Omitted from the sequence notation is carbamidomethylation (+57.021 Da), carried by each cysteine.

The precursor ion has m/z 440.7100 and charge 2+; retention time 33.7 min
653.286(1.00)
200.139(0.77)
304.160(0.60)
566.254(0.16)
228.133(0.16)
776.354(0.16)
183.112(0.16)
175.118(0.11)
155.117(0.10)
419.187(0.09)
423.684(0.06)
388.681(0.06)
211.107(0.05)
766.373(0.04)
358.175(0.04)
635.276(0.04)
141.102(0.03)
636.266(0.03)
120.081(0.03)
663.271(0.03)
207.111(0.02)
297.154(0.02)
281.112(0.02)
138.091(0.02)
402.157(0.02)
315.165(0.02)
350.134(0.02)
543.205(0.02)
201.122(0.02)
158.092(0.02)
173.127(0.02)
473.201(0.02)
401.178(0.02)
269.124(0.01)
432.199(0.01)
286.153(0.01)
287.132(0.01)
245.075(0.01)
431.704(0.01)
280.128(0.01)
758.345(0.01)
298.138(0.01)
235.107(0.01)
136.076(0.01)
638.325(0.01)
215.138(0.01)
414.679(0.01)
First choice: NLSFDER
ID confidence: near certain, 99%
Modified residues: none
Chemical formula: C37H57N11O14
Precursor mass error: -3.6 ppm
Share of listed intensity explained: 85%
Bond coverage: 6 of 6
Source protein: Ubiquitin carboxyl-terminal hydrolase 25 (USP25, Q9UHP3)
Protein positions: 833-839
Organism: Homo sapiens
Measured neutral mass: 879.405 Da
Stretches of unproven order: none
Assigned peaks: 175.118 -> y1, 304.160 -> y2, 419.187 -> y3, 566.254 -> y4, 653.286 -> y5, 766.373 -> y6, 228.133 -> b2, 315.165 -> b3, 158.092 -> y1-NH3, 286.153 -> y2-H2O, 287.132 -> y2-NH3, 401.178 -> y3-H2O, 402.157 -> y3-NH3, 635.276 -> y5-H2O, 636.266 -> y5-NH3, 211.107 -> b2-NH3, 297.154 -> b3-H2O, 298.138 -> b3-NH3, 200.139 -> a2, 431.704 -> parent-H2O++, 432.199 -> parent-NH3++, 173.127 -> int. LS-CO, 183.112 -> int. LS-H2O, 201.122 -> int. LS, 207.111 -> int. SF-CO, 235.107 -> int. SF, 245.075 -> int. DE, 350.134 -> int. SFD, 120.081 -> imm(F)

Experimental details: The sample was obtained from Homo sapiens. Cleaved with trypsin. Fragment ions were generated by HCD.